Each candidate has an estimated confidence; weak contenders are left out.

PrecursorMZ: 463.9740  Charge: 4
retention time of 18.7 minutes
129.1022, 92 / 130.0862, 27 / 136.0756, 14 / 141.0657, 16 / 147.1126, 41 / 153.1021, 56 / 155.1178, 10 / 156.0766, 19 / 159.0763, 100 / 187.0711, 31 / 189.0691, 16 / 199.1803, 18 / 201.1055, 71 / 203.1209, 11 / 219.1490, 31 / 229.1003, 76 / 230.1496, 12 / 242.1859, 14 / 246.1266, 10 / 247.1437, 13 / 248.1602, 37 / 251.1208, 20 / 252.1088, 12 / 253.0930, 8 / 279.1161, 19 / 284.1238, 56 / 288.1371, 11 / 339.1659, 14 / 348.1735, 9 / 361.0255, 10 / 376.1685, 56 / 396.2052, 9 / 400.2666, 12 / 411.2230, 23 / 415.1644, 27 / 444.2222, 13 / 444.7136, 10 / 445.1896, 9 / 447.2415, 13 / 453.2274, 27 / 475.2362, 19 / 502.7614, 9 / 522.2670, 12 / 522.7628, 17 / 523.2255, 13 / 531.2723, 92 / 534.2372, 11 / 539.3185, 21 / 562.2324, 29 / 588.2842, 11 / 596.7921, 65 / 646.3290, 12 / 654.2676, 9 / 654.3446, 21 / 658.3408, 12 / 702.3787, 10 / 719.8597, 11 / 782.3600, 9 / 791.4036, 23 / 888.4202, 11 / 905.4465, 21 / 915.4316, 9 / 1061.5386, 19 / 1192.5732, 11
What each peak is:
ion	m/z
y_1-H2O	129.1022
y_1-NH3	130.0862
imm Y	136.0756
y_1	147.1126
a_2	159.0763
b_2	187.0711
internal MG	189.0691
internal PM-CO	201.1055
internal FV-CO	219.1490
internal PM	229.1003
y_2-H2O	230.1496
internal FV	247.1437
y_2	248.1602
internal MF-CO	251.1208
internal NH	252.1088
internal HD	253.0930
internal MF	279.1161
b_3	284.1238
internal VMG	288.1371
internal PMF	376.1685
y_6++	396.2052
y_3	411.2230
b_4	415.1644
y_7-H2O++	444.2222
y_7-NH3++	444.7136
y_7++	453.2274
internal PMFV	475.2362
y_8++	502.7614
y_9-H2O++	522.2670
y_9-NH3++	522.7628
y_9++	531.2723
a_5	534.2372
y_4	539.3185
b_5	562.2324
y_10-NH3++	588.2842
y_10++	596.7921
y_11++	646.3290
y_5	654.3446
y_12++	719.8597
y_6	791.4036
y_7-NH3	888.4202
y_7	905.4465
y_9	1061.5386
y_10	1192.5732
Assignment: DAPMFVMGVNHDKYTK, probability 99%
Precursor mass error: +1.1 ppm
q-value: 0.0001
Order taken from the database: D1-A2

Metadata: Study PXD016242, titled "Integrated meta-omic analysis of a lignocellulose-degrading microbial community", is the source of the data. The sample: organism: SEM1b microbial consortium (Ruminiclostridium thermocellum, Coprothermobacter proteolyticus, Methanothermobacter thermautotrophicus and others); material: cells from culture; medium: spruce cellulose medium; time: 13 h. Proteins were digested with trypsin. The instrument in this experiment was Q Exactive; ions were fragmented by HCD.